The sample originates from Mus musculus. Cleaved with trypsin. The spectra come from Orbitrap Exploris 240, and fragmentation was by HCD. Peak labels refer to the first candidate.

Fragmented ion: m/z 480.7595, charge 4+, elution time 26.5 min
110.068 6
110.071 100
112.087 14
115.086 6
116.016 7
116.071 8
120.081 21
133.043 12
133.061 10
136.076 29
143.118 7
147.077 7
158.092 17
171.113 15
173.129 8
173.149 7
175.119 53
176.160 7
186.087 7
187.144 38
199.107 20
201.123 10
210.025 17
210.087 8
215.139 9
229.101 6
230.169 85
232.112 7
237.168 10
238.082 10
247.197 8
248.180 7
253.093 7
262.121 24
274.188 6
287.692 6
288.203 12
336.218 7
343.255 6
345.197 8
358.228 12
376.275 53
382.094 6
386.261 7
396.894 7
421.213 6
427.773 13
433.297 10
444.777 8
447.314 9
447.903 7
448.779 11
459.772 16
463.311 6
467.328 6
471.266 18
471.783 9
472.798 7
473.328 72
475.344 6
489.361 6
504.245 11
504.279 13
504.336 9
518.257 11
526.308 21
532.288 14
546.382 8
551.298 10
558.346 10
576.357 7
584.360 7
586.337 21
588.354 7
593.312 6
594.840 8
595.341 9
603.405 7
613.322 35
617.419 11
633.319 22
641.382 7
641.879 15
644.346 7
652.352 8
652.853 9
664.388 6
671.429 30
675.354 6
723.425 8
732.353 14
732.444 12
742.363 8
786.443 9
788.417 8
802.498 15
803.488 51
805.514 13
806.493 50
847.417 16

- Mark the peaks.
  110.071,imm. H
112.087,imm. R-NH3
133.043,imm. C(cam)
136.076,imm. Y
158.092,y1-NH3
175.119,y1
230.169,cleaved tag
358.228,b1
396.894,y7+++
444.777,y5++
518.257,b2
526.308,y6++
594.840,y7++
595.341,y7++ isotope
652.352,y8++
652.853,y8++ isotope
732.353,b4

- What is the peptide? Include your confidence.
  (+229.16)-QC(+57.02)VDHYNEIK(+229.16)R
Est. probability: 0.99
Lower-ranked matches: nothing close